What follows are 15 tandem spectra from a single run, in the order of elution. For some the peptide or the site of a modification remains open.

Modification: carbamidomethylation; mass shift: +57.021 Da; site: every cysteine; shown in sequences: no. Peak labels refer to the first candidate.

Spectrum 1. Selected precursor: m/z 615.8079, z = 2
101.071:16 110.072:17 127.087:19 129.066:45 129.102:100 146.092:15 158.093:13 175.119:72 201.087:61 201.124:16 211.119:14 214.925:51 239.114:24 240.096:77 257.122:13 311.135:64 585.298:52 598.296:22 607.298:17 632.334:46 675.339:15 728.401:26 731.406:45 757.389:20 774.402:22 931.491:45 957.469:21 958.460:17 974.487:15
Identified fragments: 175.119 = y1 +R, 675.339 = y5, 774.402 = y6 +V, 974.487 = y8 +AE, 257.122 = b2 +QQ, 158.093 = y1-NH3, 757.389 = y6-NH3, 957.469 = y8-NH3, 239.114 = b2-H2O, 240.096 = b2-NH3, 311.135 = b3-NH3, 101.071 = a1, 607.298 = p-NH3 2+
Peptide call: QQAEVEAEK(carb)R [very low]

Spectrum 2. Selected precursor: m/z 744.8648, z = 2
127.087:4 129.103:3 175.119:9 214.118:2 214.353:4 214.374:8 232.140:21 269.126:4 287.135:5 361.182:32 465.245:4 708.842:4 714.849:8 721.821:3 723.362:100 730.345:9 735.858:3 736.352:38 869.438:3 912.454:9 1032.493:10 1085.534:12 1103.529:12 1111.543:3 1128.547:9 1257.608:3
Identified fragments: 175.119 = y1 +R, 232.140 = y2 +G, 361.182 = y3 +E, 465.245 = y8 2+, 912.454 = b7, 1128.547 = b9 +TD, 1257.608 = b10 +E, 735.858 = p-H2O 2+, 736.352 = p-NH3 2+
Peptide call: MK(carb)QEPVRTDEGR [very low] or (carb)-MKQEPVRTDEGR [very low]

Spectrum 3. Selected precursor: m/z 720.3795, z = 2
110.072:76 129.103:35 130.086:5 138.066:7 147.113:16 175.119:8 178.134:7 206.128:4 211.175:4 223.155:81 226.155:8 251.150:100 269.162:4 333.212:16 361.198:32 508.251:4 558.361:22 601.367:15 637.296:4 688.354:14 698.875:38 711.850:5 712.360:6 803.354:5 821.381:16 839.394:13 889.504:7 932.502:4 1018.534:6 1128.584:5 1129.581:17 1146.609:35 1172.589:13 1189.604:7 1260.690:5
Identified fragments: 147.113 = y1 +K, 333.212 = y3 +SV, 601.367 = y5 +PK(carb), 932.502 = y8 +ETT, 1189.604 = y10 +QE, 251.150 = b2 +HL, 508.251 = b4 +QE, 637.296 = b5 +E, 839.394 = b7 +TT, 129.103 = y1-H2O, 130.086 = y1-NH3, 1172.589 = y10-NH3, 361.198 = b3-H2O, 821.381 = b7-H2O, 223.155 = a2, 269.162 = PK(carb) internal, 110.072 = immonium H
Peptide call: HLQEETTPK(carb)SVK [high]
Error: +2.0 ppm

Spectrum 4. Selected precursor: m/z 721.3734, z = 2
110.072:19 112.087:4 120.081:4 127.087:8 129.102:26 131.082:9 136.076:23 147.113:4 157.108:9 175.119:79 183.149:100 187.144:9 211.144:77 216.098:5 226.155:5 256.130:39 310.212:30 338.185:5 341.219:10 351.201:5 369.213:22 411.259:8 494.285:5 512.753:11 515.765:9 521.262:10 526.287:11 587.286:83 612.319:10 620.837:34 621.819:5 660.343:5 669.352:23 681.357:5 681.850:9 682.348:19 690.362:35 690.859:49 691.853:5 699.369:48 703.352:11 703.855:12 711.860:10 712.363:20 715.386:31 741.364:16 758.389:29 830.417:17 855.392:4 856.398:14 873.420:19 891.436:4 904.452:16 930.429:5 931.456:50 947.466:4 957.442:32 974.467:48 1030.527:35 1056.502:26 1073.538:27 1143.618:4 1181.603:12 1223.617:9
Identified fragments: 175.119 = y1 +R, 587.286 = y7, 758.389 = y8 +K(carb), 873.420 = y9 +D, 974.467 = y10 +T, 1073.538 = y11 +V, 256.130 = b3 +SAP, 369.213 = b4 +I, 157.108 = y1-H2O, 741.364 = y8-NH3, 856.398 = y9-NH3, 957.442 = y10-NH3, 1056.502 = y11-NH3, 669.352 = y14-NH3 2+, 351.201 = b4-H2O, 131.082 = a2, 341.219 = a4, 712.363 = p-H2O 2+, 310.212 = PIV internal, 411.259 = PIVT internal, 526.287 = PIVTD internal, 112.087 = immonium R-NH3
Peptide call: SAPIVTDK(carb)PSGGGGR [high]
Error: +0.1 ppm

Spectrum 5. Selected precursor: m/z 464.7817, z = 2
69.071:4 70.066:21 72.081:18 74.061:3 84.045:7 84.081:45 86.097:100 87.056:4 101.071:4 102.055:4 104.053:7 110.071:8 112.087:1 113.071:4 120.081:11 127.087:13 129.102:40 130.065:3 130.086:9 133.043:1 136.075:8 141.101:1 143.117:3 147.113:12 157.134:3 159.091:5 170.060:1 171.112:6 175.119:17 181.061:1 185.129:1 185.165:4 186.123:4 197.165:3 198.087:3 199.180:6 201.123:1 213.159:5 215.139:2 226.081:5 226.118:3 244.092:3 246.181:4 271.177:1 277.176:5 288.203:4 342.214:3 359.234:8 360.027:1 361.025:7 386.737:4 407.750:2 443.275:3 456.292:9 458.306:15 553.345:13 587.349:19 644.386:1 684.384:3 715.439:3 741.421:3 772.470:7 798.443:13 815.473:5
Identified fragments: 175.119 = y1 +R, 288.203 = y2 +L, 359.234 = y3 +A, 458.306 = y4 +V, 587.349 = y5 +E, 815.473 = y7 +GK(carb), 171.112 = b2 +IG, 342.214 = b3 +K(carb), 271.177 = y2-NH3, 741.421 = y6-NH3, 798.443 = y7-NH3, 143.117 = a2, 72.081 = immonium V, 84.045 = immonium E-H2O, 86.097 = immonium L/I, 102.055 = immonium E, 112.087 = immonium R-NH3
Peptide call: IGK(carb)EVALR [high]
Error: -1.4 ppm

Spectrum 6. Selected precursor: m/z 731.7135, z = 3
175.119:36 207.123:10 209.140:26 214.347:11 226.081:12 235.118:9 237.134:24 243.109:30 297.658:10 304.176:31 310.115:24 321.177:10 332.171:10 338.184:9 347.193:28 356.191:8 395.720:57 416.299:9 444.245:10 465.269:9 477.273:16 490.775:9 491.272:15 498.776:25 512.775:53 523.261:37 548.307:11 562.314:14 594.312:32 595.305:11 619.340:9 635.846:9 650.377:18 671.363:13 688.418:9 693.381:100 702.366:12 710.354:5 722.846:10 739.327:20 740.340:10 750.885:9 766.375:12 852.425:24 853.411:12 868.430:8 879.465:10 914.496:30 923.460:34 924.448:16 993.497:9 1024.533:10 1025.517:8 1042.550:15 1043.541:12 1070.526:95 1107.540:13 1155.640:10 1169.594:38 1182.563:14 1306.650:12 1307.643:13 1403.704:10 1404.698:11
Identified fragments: 175.119 = y1 +R, 338.184 = y2 +Y, 523.261 = y4 +NA, 739.327 = y6 +TD, 852.425 = y7 +I, 923.460 = y8 +A, 1070.526 = y9 +F, 1169.594 = y10 +V, 1306.650 = y11 +H, 1403.704 = y12 +P, 702.366 = y12 2+, 750.885 = y13 2+ +P, 465.269 = b3 +K(carb)RH, 594.312 = b4 +E, 297.658 = b4 2+, 693.381 = b5 +V, 347.193 = b5 2+, 395.720 = b6 2+ +P, 444.245 = b7 2+ +P, 1024.533 = b8 +H, 512.775 = b8 2+, 562.314 = b9 2+ +V, 635.846 = b10 2+ +F, 671.363 = b11 2+ +A, 207.123 = PH-CO internal, 209.140 = HV-CO internal, 235.118 = PH internal, 237.134 = HV internal, 332.171 = PPH internal, 1307.643 = y11 13C, 1404.698 = y12 13C
Peptide call: K(carb)RHEVPPHVFAITDNAYR [moderate] or (carb)-KRHEVPPHVFAITDNAYR [very low]

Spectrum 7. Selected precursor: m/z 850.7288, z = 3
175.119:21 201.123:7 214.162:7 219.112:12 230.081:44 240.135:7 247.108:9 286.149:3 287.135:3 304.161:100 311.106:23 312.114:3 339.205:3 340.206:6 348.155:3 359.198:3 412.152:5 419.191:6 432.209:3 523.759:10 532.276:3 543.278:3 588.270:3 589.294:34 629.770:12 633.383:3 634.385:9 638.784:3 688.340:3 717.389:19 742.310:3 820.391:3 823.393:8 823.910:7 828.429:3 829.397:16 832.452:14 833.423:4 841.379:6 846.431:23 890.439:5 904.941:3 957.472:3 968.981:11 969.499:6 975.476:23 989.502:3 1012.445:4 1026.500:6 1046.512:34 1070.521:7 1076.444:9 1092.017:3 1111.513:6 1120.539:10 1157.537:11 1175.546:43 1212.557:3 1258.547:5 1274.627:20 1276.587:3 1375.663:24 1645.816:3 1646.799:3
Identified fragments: 175.119 = y1 +R, 304.161 = y2 +E, 419.191 = y3 +D, 532.276 = y4 +L, 589.294 = y5 +G, 717.389 = y6 +K, 359.198 = y6 2+, 846.431 = y7 +E, 975.476 = y8 +E, 1046.512 = y9 +A, 523.759 = y9 2+, 1175.546 = y10 +E, 1274.627 = y11 +V, 1375.663 = y12 +T, 688.340 = y12 2+, 1645.816 = y15 +GNV, 823.393 = y15 2+, 904.941 = y16 2+ +Y, 968.981 = y17 2+ +K, 1026.500 = y18 2+ +D, 1120.539 = y20 2+ +TS, 311.106 = b2 +YM(ox), 412.152 = b3 +T, 742.310 = b6 +SDK, 1076.444 = b9 +YGN, 638.784 = b11 2+ +VT, 286.149 = y2-H2O, 287.135 = y2-NH3, 828.429 = y7-H2O, 829.397 = y7-NH3, 957.472 = y8-H2O, 1157.537 = y10-H2O, 247.108 = b2-CH4SO, 348.155 = b3-CH4SO, 841.379 = b7-CH4SO, 1111.513 = b10-CH4SO, 1212.557 = b11-CH4SO, 1258.547 = b11-H2O, 629.770 = b11-H2O 2+, 201.123 = VT internal, 432.209 = TSDK internal
Peptide call: YM(ox)TSDKYGNVTVEAEEKGLDER [moderate]

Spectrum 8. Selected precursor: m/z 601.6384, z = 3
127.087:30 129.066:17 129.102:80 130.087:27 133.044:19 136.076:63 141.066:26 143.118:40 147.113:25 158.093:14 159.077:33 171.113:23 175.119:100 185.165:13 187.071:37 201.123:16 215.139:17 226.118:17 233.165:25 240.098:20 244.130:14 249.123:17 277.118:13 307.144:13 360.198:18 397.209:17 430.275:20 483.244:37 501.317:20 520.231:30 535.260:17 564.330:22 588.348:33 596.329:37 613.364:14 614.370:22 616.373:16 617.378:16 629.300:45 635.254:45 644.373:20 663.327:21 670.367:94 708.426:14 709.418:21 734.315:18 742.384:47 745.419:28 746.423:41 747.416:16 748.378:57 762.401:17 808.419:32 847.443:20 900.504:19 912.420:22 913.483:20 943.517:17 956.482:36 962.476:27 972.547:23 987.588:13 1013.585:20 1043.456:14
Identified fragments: 175.119 = y1 +R, 483.244 = y4 +GNH, 596.329 = y5 +L, 709.418 = y6 +I, 564.330 = y9 2+ +RYV, 670.367 = y11 2+ +PD, 808.419 = y13 2+ +FE, 187.071 = b2 +GE, 158.093 = y1-NH3, 159.077 = a2, 136.076 = immonium Y
Peptide call: GEFEPDRYVILGNHR picked at isotope +1 [very high]

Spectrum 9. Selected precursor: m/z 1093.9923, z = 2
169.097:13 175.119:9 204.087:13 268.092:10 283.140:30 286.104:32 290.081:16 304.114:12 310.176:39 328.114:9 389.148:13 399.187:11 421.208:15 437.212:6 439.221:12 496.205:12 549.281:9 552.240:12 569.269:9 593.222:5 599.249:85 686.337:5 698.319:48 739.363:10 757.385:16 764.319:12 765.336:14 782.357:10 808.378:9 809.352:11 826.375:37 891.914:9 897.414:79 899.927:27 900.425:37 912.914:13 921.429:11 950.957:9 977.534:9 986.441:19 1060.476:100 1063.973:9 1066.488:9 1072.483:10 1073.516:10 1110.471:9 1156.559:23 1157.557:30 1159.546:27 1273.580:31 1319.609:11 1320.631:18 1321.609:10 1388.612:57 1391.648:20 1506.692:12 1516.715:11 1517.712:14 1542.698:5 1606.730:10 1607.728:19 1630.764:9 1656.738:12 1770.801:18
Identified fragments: 175.119 = y1 +R, 549.281 = y4 +TCI, 686.337 = y5 +H, 757.385 = y6 +A, 986.441 = y8 +ND, 1156.559 = y10 +GI, 1319.609 = y11 +Y, 1606.730 = y14 +TDA, 304.114 = b3 +DST, 739.363 = y6-H2O, 286.104 = b3-H2O, 399.187 = b4-H2O, 1157.557 = y10 13C, 1607.728 = y14 13C
Peptide call: DSTIYTDAYGINDAHTCIR picked at isotope +1 [high]

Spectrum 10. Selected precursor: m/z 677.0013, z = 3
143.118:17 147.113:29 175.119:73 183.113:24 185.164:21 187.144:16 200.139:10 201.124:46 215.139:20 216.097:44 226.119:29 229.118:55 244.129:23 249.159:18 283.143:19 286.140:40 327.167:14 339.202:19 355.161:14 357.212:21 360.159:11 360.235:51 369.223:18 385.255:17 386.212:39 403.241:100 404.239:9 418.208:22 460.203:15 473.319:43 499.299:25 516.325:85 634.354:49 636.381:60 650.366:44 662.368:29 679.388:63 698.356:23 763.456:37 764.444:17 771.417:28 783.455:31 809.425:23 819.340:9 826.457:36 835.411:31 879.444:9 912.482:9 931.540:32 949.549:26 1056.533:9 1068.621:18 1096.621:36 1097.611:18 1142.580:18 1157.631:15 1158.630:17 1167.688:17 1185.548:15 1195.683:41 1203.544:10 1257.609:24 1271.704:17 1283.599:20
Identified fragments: no assignments
Peptide call: not identified

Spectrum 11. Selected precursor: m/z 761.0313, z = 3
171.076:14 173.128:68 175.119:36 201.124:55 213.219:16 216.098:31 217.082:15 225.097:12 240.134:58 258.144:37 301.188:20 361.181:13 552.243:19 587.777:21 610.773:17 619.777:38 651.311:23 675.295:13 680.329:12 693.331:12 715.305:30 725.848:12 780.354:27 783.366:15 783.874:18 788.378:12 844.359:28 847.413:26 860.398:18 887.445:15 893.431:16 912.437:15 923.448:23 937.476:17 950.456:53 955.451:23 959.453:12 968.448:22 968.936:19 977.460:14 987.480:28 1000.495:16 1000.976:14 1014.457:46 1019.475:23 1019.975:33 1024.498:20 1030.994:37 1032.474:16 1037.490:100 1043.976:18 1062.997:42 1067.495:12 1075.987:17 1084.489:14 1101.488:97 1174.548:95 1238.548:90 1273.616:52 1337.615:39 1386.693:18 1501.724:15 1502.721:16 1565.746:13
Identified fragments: no assignments
Peptide call: none found

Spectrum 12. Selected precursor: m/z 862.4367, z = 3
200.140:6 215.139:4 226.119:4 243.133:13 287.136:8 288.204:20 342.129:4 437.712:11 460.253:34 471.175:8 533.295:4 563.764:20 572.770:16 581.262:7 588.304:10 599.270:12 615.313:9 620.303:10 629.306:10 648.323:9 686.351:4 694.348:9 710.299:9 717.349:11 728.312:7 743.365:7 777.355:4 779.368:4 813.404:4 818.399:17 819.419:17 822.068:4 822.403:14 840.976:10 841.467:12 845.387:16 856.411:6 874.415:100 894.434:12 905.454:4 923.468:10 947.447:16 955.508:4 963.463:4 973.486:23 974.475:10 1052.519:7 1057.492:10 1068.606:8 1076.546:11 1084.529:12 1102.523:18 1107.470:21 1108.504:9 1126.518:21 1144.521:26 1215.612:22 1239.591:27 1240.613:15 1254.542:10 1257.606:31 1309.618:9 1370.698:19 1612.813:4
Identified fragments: 226.119 = y3 2+ +EFR, 1057.492 = y8, 1144.521 = y9 +S, 572.770 = y9 2+, 1257.606 = y10 +L, 629.306 = y10 2+, 1102.523 = y19 2+, 1126.518 = y9-H2O, 563.764 = y9-H2O 2+, 1239.591 = y10-H2O, 620.303 = y10-H2O 2+
Peptide call: LKHVNVSMTVESLSQVTDYEFR picked at isotope +3 [very low] or LKHVN(deam)VSMTVESLSQVTDYEFR picked at isotope +2 [very low]

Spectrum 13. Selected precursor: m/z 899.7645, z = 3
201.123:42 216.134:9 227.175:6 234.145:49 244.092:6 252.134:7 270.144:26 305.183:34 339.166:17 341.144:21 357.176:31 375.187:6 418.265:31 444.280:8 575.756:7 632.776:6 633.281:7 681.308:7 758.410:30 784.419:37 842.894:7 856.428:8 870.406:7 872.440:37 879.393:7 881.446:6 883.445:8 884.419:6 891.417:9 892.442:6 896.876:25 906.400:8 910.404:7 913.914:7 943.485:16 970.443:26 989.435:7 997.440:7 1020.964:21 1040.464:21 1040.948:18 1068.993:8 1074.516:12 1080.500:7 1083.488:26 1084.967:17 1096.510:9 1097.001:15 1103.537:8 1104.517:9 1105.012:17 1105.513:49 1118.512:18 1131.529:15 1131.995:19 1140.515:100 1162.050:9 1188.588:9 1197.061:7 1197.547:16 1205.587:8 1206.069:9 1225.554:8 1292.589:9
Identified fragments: 234.145 = y2 +SK, 305.183 = y3 +A, 418.265 = y4 +I, 758.410 = y7 +PQD, 872.440 = y8 +N, 906.400 = y16 2+, 1105.513 = y20 2+, 1162.050 = y21 2+ +I, 1205.587 = y22 2+ +S, 1292.589 = y24 2+ +SS, 201.123 = b2 +LS, 375.187 = b4 +SS, 216.134 = y2-H2O, 1096.510 = y20-H2O 2+, 1097.001 = y20-NH3 2+, 1197.061 = y22-NH3 2+, 270.144 = b3-H2O, 357.176 = b4-H2O, 341.144 = PQD internal
Peptide call: LSSSIGINNPENPYTTVNPQDIASK and a potassium ion in place of a proton (+37.956 Da), position not fixed by the fragments [low]

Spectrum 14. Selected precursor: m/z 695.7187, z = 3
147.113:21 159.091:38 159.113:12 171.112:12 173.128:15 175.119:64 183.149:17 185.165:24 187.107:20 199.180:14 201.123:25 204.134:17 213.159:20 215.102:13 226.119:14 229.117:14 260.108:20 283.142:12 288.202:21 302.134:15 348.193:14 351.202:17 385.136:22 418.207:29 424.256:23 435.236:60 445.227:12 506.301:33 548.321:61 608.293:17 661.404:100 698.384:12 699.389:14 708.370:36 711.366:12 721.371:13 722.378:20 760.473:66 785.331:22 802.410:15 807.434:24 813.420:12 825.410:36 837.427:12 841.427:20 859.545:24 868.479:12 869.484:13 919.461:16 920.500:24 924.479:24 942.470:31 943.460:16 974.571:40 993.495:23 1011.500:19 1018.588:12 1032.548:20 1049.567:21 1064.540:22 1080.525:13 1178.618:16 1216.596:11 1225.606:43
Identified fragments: 175.119 = y1 +R, 435.236 = y3 +PY, 548.321 = y4 +L, 661.404 = y5 +L, 760.473 = y6 +V, 859.545 = y7 +V, 974.571 = y8 +D, 825.410 = b8, 924.479 = b9 +V, 1225.606 = b12 +SVD, 418.207 = y3-NH3, 424.256 = b4-NH3, 993.495 = b10-H2O, 159.113 = VS-CO internal, 185.165 = VL-CO internal, 187.107 = VS internal, 213.159 = VL internal, 215.102 = DV internal, 302.134 = DVS internal, 385.136 = PGDD internal
Peptide call: KVVNPGDDVSVDVVLLPYR picked at isotope +1 [very high]

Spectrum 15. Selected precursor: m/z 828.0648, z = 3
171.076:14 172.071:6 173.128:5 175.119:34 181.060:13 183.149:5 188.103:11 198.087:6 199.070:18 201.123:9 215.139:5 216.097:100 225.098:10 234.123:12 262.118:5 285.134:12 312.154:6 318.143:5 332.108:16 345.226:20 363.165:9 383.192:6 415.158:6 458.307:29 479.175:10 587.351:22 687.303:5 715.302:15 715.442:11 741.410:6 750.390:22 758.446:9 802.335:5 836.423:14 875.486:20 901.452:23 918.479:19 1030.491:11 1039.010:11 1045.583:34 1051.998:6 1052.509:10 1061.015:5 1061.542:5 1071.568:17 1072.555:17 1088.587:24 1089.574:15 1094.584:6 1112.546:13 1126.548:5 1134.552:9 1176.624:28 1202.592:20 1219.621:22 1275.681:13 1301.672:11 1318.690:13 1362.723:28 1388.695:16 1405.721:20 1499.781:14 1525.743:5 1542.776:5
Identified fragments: 175.119 = y1 +R, 345.226 = y3 +GI, 458.307 = y4 +L, 587.351 = y5 +E, 758.446 = y6 +K(carb), 918.479 = y7 +C, 1088.587 = y9 +GL, 1219.621 = y10 +M, 1318.690 = y11 +V, 1405.721 = y12 +S, 1542.776 = y13 +H, 216.097 = b2 +TN, 363.165 = b3 +F, 901.452 = y7-NH3, 1071.568 = y9-NH3, 1202.592 = y10-NH3, 1301.672 = y11-NH3, 1388.695 = y12-NH3, 1525.743 = y13-NH3, 836.423 = y14-H2O 2+, 1051.998 = y18-NH3 2+, 198.087 = b2-H2O, 199.070 = b2-NH3, 188.103 = a2, 225.098 = HS internal, 234.123 = NF-CO internal, 262.118 = NF internal, 285.134 = FH internal, 332.108 = SED internal, 479.175 = FSED internal, 1052.509 = y18-NH3 2+ 13C
Peptide call: TNFSEDVFHSVMGLCK(carb)ELGIR [high]
Error: -2.2 ppm

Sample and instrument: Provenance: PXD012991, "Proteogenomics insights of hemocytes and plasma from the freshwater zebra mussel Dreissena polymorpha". Source organism: Dreissena polymorpha. Digested with trypsin. Data were collected on Q Exactive.